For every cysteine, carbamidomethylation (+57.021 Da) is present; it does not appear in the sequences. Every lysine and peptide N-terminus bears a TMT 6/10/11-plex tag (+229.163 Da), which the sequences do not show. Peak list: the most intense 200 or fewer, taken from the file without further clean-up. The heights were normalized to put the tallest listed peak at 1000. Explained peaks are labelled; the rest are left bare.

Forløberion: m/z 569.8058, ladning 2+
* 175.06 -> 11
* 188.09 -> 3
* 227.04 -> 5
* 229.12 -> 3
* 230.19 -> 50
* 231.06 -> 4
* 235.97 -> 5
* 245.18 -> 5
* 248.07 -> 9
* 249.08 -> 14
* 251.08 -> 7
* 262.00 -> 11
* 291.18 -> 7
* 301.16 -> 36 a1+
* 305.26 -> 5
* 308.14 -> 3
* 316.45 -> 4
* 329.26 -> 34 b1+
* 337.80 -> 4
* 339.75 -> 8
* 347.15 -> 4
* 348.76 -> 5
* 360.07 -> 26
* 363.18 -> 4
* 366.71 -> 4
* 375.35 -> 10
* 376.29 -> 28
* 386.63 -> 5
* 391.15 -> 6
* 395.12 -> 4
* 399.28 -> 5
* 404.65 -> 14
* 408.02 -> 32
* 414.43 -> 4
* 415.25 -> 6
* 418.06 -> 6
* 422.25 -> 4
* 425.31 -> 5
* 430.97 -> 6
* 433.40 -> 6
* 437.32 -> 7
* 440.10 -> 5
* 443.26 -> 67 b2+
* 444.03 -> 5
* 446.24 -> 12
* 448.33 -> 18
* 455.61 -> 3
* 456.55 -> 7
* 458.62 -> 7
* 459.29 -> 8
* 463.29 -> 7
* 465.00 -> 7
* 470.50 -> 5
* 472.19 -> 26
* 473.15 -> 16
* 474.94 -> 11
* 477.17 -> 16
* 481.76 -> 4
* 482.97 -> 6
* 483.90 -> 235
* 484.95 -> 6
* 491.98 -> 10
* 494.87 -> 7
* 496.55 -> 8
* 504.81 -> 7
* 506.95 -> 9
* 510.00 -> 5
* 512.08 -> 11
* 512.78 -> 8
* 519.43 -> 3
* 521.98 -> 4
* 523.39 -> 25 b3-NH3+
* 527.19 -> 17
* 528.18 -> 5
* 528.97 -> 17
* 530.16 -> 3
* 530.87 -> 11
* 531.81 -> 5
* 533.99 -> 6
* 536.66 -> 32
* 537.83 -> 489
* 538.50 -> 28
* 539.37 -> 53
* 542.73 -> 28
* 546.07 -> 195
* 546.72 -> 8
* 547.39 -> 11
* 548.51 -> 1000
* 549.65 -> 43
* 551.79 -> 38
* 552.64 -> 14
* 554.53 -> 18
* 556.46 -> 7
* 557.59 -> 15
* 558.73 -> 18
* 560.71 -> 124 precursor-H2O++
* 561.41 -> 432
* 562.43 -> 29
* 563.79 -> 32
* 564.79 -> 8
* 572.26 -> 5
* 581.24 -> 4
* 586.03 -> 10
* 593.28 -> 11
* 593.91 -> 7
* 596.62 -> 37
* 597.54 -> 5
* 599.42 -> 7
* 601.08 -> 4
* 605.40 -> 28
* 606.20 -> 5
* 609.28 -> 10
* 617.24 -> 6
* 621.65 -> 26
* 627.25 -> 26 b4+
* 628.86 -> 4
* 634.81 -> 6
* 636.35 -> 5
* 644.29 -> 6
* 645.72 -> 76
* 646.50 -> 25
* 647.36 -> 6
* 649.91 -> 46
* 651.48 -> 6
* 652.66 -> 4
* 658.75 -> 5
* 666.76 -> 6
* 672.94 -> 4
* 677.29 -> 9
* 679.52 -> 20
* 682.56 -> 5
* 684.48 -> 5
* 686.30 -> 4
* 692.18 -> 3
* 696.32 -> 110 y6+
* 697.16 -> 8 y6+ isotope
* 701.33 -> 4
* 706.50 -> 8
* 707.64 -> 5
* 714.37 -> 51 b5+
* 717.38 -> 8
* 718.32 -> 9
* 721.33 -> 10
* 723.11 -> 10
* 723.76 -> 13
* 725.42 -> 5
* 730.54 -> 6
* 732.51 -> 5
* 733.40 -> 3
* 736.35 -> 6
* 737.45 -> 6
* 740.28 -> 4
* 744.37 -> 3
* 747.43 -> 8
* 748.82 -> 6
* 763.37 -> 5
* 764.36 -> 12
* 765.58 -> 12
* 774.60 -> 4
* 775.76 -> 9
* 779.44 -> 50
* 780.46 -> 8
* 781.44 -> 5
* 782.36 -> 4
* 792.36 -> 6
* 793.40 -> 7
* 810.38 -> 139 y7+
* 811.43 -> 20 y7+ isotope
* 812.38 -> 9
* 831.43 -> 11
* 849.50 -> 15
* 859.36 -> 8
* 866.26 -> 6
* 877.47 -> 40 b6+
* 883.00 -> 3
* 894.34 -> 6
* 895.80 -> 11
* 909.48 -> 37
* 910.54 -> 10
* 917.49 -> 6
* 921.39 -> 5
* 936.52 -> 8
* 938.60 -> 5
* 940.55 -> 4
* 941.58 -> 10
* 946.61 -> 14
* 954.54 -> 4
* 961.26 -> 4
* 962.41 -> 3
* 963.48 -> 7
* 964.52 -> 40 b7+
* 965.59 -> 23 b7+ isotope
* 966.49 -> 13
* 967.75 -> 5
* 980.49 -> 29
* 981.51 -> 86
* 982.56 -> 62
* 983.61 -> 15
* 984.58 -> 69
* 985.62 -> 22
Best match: VNPSSYSR
How sure: probable
Theoretical neutral mass: 1137.5981 Da; Intensity explained: 14%; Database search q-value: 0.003; From protein: Zinc finger protein 280D (ZNF280D, Q6N043); Species: Homo sapiens; Observed mass: 1137.597 Da; Residues the ladder does not order: P3-S4

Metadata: The sample derives from Homo sapiens. The digest was prepared with trypsin. Acquisition details: instrument Orbitrap Fusion Lumos, fragmentation CID. Fragment tolerance: 0.5 m/z.